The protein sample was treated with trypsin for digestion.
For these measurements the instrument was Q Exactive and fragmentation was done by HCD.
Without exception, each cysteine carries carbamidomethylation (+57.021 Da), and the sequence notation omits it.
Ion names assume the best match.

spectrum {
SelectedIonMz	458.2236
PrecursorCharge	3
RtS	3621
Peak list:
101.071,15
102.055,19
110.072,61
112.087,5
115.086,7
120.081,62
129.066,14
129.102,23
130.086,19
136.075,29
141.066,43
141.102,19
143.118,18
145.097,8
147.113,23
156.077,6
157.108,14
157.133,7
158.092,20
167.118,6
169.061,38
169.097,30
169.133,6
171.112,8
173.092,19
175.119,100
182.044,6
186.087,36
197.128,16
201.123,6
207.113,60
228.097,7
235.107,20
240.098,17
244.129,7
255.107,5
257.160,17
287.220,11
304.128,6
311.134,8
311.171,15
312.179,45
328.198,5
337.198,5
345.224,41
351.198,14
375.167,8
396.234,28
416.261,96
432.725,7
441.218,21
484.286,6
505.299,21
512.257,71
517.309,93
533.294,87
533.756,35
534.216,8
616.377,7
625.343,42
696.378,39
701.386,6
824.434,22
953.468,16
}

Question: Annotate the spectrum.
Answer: 175.119 y1 | 312.179 y2 | 441.218 y3 | 512.257 y4 | 625.343 y5 | 696.378 y6 | 824.434 y7 | 953.468 y8 | 186.087 b2 | 157.108 y1-H2O | 169.061 b2-NH3 | 255.107 b3-H2O | 158.092 a2 | 101.071 immonium Q | 102.055 immonium E | 110.072 immonium H | 112.087 immonium R-NH3 | 120.081 immonium F

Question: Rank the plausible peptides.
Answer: {"ANSFEQALAEHR": "confident, 99%"}
Likely co-fragmented peptide: RPAAHPAYSDM(+15.99)VTAAVR, charge 4, m/z 457.99; its peaks: 345.224 y3 | 396.234 b4 | 416.261 y4 | 517.309 y5 | 533.294 b5 | 616.377 y6 | 701.386 b7